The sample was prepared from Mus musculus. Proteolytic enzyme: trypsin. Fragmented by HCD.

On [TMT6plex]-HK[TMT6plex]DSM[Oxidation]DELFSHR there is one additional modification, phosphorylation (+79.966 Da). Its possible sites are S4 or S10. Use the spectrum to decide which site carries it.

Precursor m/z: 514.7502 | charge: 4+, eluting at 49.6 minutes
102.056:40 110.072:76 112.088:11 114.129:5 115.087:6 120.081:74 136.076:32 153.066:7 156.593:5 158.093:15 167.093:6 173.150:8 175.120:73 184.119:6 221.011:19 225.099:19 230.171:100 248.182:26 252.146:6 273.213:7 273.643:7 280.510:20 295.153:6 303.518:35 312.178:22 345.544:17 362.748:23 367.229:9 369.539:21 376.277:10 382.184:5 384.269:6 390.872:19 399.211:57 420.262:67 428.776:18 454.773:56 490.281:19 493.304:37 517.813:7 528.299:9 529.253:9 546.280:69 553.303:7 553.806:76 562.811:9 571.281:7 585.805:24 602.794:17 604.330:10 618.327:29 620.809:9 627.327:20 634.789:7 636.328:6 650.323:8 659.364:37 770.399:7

Putting the modification on S4 matches y3 at 399.211, y4 at 546.280 and y5 at 659.364; putting it on S10 does not. The modification is located at S4, i.e. [TMT6plex]-HK[TMT6plex]DS[Phospho]M[Oxidation]DELFSHR.

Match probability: 99%
Annotation: 175.12 y1; 312.18 y2; 156.59 y2 2+; 399.21 y3; 546.28 y4; 273.64 y4 2+; 659.36 y5; 367.23 b1; 184.12 b1 2+; 362.75 b2 2+; 420.26 b3 2+; 280.51 b3 3+; 634.79 b6 2+; 158.09 y1-NH3; 295.15 y2-NH3; 382.18 y3-NH3; 529.25 y4-NH3; 770.40 y6-H2O; 454.77 b4-H3PO4 2+; 585.81 b6-H3PO4 2+; 650.32 b7-H3PO4 2+; 225.10 internal-SH; 102.06 Imm-E; 110.07 Imm-H; 112.09 Imm-R-NH3; 120.08 Imm-F; 230.17 whole tag